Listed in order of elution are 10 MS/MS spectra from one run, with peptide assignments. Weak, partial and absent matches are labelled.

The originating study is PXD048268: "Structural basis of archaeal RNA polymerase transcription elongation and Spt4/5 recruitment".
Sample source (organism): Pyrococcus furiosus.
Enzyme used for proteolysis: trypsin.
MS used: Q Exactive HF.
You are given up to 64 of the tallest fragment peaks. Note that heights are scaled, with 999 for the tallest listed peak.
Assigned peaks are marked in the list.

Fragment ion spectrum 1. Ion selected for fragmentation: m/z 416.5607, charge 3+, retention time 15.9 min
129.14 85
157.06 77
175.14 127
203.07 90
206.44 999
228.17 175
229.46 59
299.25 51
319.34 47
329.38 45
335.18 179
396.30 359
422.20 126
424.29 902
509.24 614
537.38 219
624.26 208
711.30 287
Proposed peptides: not identified

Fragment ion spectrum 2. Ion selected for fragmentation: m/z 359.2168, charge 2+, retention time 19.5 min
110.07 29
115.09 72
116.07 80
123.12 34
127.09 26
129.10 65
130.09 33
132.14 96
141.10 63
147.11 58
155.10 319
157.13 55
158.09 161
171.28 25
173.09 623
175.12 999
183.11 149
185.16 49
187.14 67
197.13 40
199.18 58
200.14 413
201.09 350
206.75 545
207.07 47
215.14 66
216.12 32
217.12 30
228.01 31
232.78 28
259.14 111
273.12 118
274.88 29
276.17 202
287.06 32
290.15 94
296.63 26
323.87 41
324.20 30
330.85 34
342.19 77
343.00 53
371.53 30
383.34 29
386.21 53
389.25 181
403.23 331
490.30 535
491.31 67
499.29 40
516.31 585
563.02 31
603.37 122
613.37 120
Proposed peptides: not identified

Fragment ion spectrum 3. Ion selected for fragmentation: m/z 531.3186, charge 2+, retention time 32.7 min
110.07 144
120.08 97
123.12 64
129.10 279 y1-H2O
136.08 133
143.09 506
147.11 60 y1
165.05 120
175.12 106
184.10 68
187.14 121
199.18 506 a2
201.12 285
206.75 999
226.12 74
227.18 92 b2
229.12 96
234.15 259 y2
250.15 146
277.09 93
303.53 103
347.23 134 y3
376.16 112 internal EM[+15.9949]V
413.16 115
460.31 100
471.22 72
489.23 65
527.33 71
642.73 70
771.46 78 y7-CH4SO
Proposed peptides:
#1 LLEM[+15.9949]VIISK (strong)
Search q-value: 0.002; Species: Pyrococcus furiosus

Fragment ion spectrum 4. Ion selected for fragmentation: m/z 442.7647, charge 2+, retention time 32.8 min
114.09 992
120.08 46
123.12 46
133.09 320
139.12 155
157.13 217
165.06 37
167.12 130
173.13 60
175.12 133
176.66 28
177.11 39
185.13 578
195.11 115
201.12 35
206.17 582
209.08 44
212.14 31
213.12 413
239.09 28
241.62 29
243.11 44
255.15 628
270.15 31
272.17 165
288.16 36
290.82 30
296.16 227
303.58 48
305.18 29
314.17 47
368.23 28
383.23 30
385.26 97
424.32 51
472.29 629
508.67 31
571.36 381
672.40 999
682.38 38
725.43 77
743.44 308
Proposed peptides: no reliable match

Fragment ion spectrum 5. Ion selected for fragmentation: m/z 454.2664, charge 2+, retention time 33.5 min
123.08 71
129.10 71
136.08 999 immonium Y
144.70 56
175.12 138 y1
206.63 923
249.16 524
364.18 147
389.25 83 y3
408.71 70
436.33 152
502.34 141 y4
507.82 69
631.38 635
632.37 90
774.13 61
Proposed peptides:
#1 EYLLTLR (moderate)

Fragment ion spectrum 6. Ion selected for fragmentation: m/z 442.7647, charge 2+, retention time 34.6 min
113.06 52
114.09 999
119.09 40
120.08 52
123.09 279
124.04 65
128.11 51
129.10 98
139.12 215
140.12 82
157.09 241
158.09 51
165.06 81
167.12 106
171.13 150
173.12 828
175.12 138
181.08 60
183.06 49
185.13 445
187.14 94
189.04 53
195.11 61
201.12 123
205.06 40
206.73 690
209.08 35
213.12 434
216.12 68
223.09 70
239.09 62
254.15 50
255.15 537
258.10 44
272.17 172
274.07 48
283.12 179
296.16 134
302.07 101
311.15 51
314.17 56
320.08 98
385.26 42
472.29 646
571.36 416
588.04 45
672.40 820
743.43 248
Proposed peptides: unidentified

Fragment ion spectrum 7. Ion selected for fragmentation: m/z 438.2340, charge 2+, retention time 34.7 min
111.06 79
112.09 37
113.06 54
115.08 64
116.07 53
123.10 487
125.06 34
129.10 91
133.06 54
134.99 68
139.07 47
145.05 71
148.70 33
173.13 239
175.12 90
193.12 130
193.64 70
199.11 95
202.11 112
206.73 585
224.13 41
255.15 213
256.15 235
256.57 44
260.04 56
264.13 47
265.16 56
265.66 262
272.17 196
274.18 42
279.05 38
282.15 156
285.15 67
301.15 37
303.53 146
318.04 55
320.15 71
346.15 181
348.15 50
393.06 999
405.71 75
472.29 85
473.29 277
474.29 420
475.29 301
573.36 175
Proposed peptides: no confident match

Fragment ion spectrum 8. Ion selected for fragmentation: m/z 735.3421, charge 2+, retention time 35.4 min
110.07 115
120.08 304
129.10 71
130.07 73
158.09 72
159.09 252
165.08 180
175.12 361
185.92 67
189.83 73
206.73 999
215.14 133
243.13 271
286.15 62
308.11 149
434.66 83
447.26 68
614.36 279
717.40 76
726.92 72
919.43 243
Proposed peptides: unknown

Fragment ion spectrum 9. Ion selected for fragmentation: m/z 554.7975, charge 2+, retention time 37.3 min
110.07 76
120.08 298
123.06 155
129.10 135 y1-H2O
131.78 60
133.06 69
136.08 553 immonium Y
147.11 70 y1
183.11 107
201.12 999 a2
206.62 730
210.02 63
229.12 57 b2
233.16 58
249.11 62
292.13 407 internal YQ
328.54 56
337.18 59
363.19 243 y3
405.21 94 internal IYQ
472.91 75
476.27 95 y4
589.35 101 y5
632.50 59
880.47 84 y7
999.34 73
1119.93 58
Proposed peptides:
#1 DIYQIISEK (strong)
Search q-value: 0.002

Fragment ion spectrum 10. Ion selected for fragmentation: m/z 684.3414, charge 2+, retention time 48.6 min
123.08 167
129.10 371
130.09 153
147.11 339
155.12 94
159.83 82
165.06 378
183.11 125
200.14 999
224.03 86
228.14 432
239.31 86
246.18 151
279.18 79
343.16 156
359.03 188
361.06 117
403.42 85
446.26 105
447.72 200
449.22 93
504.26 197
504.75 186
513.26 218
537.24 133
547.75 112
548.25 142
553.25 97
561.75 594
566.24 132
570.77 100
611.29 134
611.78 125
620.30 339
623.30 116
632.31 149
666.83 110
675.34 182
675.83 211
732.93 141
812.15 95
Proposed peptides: no reliable match